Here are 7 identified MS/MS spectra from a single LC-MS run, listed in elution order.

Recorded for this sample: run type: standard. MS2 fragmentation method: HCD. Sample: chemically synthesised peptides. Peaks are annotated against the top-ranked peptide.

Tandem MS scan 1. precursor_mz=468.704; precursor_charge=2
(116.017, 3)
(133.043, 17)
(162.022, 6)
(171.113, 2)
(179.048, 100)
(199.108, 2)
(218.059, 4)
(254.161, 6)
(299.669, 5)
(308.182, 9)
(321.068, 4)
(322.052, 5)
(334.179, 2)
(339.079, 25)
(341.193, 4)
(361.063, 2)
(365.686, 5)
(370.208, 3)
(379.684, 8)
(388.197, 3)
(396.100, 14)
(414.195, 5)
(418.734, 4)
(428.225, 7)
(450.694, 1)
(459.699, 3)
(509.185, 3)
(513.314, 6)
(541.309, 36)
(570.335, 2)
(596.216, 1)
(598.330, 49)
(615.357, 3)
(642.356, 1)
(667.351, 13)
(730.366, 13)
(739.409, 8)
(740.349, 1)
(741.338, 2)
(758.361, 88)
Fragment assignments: 179.048: y1 +C(+57.02); 339.079: y2 +C(+57.02); 396.100: y3 +G; 509.185: y4 +L; 596.216: y5 +S; 254.161: b2 +RP; 341.193: b3 +S; 428.225: b4 +S; 541.309: b5 +L; 598.330: b6 +G; 299.669: b6 2+; 758.361: b7 +C(+57.02); 379.684: b7 2+; 321.068: y2-H2O; 740.349: b7-H2O; 741.338: b7-NH3; 513.314: a5; 570.335: a6; 730.366: a7; 459.699: precursor-H2O 2+; 171.113: int LG; 218.059: int GC(+57.02); 133.043: immonium C(cam)
Candidate sequences:
- RPSSLGC(+57.02)C(+57.02), confident, 99%
Bond coverage: 6 of 7
Order not fixed by the main ion series: R1-P2

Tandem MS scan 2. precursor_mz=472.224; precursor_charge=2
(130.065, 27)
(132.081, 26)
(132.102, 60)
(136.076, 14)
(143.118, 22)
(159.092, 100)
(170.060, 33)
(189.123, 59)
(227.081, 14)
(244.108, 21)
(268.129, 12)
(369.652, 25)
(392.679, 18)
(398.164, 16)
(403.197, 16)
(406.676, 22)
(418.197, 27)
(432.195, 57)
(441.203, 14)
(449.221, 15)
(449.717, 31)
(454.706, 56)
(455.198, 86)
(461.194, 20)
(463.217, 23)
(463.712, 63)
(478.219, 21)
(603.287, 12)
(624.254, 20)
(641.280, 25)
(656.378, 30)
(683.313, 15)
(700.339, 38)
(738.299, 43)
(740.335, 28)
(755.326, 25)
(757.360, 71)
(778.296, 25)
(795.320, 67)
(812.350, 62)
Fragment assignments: 132.102: y1 +L; 189.123: y2 +G; 603.287: y5 +HYN; 700.339: y6 +P; 757.360: y7 +G; 244.108: b2 +WG; 478.219: b4 +PH; 641.280: b5 +Y; 755.326: b6 +N; 812.350: b7 +G; 406.676: b7 2+; 683.313: y6-NH3; 740.335: y7-NH3; 738.299: b6-NH3; 369.652: b6-NH3 2+; 795.320: b7-NH3; 398.164: b7-NH3 2+; 463.217: precursor-H2O 2+; 463.712: precursor-NH3 2+; 136.076: immonium Y; 159.092: immonium W
Candidate sequences:
- WGPHYNGL, confident, 99%
Bond coverage: 7 of 7
Order not fixed by the main ion series: none

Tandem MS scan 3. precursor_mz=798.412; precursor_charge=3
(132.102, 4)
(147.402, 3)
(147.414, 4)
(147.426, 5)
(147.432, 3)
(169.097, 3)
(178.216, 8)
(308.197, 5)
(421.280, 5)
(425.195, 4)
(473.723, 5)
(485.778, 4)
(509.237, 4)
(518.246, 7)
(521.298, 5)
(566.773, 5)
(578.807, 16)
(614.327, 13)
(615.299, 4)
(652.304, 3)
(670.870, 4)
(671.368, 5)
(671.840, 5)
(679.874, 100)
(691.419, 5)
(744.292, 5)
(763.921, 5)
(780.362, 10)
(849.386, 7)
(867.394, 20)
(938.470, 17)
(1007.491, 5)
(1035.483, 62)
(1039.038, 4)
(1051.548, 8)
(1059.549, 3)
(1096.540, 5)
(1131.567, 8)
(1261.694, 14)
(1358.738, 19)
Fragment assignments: 132.102: y1 +L; 938.470: y9; 1051.548: y10 +I; 1261.694: y12 +PI; 1358.738: y13 +P; 679.874: y13 2+; 763.921: y15 2+ +PA; 652.304: b7; 780.362: b8 +Q; 867.394: b9 +S; 1035.483: b11 +PA; 518.246: b11 2+; 566.773: b12 2+ +P; 615.299: b13 2+ +P; 671.840: b14 2+ +I; 1131.567: b23 2+; 670.870: y13-H2O 2+; 849.386: b9-H2O; 425.195: b9-H2O 2+; 473.723: b10-H2O 2+; 509.237: b11-H2O 2+; 1007.491: a11; 169.097: int PA; 308.197: int PPI; 421.280: int PPII; 671.368: y13-H2O 2+ iso1
Candidate sequences:
- GSHAEGLQSPAPPIIGVQHQADAL, probable, 90%
Bond coverage: 9 of 23
Order not fixed by the main ion series: G1-L7, P10-A11, G16-A23

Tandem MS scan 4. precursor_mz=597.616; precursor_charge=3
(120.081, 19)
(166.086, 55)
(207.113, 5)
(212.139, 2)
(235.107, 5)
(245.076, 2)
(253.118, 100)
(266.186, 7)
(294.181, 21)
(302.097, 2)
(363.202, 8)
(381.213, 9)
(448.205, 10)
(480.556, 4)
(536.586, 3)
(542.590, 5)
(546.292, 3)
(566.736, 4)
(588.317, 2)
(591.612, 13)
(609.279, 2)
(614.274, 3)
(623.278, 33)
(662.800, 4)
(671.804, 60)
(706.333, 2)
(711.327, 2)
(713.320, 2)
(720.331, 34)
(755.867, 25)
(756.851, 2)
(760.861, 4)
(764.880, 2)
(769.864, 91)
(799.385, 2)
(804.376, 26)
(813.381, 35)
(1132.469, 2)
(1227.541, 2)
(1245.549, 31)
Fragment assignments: 166.086: y1 +F; 253.118: y2 +S; 546.292: y5 +PPV; 245.076: b2 +DE; 302.097: b3 +G; 1132.469: b11; 566.736: b11 2+; 1245.549: b12 +L; 623.278: b12 2+; 671.804: b13 2+ +P; 720.331: b14 2+ +P; 769.864: b15 2+ +V; 813.381: b16 2+ +S; 235.107: y2-H2O; 764.880: y15-H2O 2+; 1227.541: b12-H2O; 614.274: b12-H2O 2+; 662.800: b13-H2O 2+; 711.327: b14-H2O 2+; 760.861: b15-H2O 2+; 804.376: b16-H2O 2+; 591.612: precursor-H2O 3+; 294.181: int PPV; 381.213: int PPVS; 120.081: immonium F
Candidate sequences:
- DEGLGPHHSSDLPPVSF, confident, 99%
Bond coverage: 8 of 16
Order not fixed by the main ion series: D1-E2, L4-D11

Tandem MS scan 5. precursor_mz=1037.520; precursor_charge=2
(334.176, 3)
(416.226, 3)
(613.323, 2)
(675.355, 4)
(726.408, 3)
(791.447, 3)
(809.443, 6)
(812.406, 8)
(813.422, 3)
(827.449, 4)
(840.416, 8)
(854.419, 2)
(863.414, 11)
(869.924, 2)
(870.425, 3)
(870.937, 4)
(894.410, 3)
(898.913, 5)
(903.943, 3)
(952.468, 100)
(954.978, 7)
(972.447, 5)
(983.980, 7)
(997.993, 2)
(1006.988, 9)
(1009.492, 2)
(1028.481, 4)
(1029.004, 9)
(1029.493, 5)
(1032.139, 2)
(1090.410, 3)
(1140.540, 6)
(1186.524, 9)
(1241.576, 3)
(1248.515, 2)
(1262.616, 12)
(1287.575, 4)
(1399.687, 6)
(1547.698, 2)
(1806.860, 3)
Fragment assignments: 334.176: y3 +PAF; 1009.492: y9; 1262.616: y11 +PR; 1399.687: y12 +H; 1806.860: y15 +PYF; 903.943: y15 2+; 952.468: y16 2+ +P; 675.355: b6; 812.406: b7 +H; 870.937: b15 2+; 954.978: b17 2+ +PA; 1029.004: precursor-NH3 2+
Candidate sequences:
- GLPPYFHPRPGFYPNPAF, probable, 90%
Bond coverage: 7 of 17
Order not fixed by the main ion series: G1-L2, P4-F6, P8-R9, P10-N15, P16-A17

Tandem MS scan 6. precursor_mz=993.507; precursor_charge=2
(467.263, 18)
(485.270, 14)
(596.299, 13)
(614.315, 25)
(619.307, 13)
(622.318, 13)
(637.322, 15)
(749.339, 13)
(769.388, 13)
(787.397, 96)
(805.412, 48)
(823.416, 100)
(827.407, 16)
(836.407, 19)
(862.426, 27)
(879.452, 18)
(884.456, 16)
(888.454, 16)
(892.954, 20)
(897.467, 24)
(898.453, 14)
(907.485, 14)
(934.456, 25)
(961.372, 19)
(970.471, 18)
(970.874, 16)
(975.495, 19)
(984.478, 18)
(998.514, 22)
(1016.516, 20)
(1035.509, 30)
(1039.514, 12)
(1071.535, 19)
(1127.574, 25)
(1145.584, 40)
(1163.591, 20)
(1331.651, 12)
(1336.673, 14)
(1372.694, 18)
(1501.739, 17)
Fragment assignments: 823.416: y8; 1071.535: y10 +TF; 1372.694: y13 +STL; 1501.739: y14 +E; 485.270: b5; 614.315: b6 +E; 1016.516: b10; 1163.591: b11 +F; 637.322: y6-H2O; 805.412: y8-H2O; 467.263: b5-H2O; 596.299: b6-H2O; 897.467: b9-H2O; 898.453: b9-NH3; 998.514: b10-H2O; 1145.584: b11-H2O
Candidate sequences:
- GLNSLESTLTFPASTSTIF, probable, 90%
Bond coverage: 5 of 18
Order not fixed by the main ion series: G1-L5, S7-L9, P12-F19

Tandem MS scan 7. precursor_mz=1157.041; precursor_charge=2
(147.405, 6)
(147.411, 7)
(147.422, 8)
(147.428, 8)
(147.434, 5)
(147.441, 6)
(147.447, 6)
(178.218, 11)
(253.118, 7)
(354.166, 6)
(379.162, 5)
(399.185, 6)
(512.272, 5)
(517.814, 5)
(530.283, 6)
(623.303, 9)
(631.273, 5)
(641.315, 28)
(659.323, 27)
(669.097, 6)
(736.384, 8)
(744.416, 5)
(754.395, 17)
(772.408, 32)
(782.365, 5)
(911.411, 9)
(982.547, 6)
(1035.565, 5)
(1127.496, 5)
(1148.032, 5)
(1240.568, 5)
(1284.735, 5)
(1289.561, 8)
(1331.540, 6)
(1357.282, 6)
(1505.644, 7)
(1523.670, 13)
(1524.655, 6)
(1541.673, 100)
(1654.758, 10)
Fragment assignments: 253.118: y2 +SF; 631.273: y6; 1331.540: y12; 1541.673: y14 +PL; 1654.758: y15 +L; 659.323: b6; 772.408: b7 +L; 982.547: b9 +PL; 379.162: y4-H2O; 1523.670: y14-H2O; 1524.655: y14-NH3; 354.166: b3-H2O; 641.315: b6-H2O; 754.395: b7-H2O; 1035.565: b10-H2O; 744.416: a7; 1148.032: precursor-H2O 2+
Candidate sequences:
- ELESSLLPLAENQEESFGSSF, probable, 90%
Bond coverage: 5 of 20
Order not fixed by the main ion series: E1-L6, P8-L9, A10-E15, S16-S19, S20-F21